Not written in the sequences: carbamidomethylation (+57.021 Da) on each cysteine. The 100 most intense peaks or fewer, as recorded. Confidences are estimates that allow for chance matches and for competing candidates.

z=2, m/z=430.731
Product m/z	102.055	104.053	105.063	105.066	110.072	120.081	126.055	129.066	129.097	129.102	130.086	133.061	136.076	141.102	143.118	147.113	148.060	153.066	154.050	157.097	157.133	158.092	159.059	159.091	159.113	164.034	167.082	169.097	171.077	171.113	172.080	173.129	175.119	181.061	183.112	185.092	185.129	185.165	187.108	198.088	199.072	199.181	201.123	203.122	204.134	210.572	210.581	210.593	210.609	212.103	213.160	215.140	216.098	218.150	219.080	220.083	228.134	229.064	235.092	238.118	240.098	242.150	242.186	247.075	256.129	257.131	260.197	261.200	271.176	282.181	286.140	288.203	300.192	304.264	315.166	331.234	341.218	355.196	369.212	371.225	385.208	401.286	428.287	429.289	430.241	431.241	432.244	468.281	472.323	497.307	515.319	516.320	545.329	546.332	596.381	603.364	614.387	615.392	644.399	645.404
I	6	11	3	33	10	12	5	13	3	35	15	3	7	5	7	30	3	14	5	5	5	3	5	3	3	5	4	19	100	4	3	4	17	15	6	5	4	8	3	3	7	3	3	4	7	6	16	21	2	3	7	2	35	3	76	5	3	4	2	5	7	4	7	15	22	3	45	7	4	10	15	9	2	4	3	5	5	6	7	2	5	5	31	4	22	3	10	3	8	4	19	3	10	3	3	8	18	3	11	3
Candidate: DMVSPALK (0.99)
Chemical formula: C37H65N9O12S; Calculated mass: 859.4473 Da; Share of listed intensity explained: 38%; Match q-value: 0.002; Observed mass: 859.447 Da; Cleavage: one end was not made by the enzyme
Labelled peaks: 147.113 = y(1)+ | 260.197 = y(2)+ | 331.234 = y(3)+ | 428.287 = y(4)+ | 515.319 = y(5)+ | 614.387 = y(6)+ | 247.075 = b(2)+ | 129.102 = y(1)-H2O+ | 130.086 = y(1)-NH3+ | 242.186 = y(2)-H2O+ | 497.307 = y(5)-H2O+ | 596.381 = y(6)-H2O+ | 229.064 = b(2)-H2O+ | 219.080 = a(2)+ | 238.118 = internal-SPA-H2O | 256.129 = internal-SPA | 282.181 = internal-PAL | 355.196 = internal-VSPA | 369.212 = internal-SPAL | 104.053 = Imm-M | 220.083 = a(2)+ 13C | 257.131 = internal-SPA 13C | 261.200 = y(2)+ 13C | 429.289 = y(4)+ 13C | 516.320 = y(5)+ 13C | 615.392 = y(6)+ 13C

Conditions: Species of origin: Macrostomum lignano. The sample: strain: DV1. The proteins had been digested by trypsin. The instrument was Q Exactive, and the fragmentation method was HCD.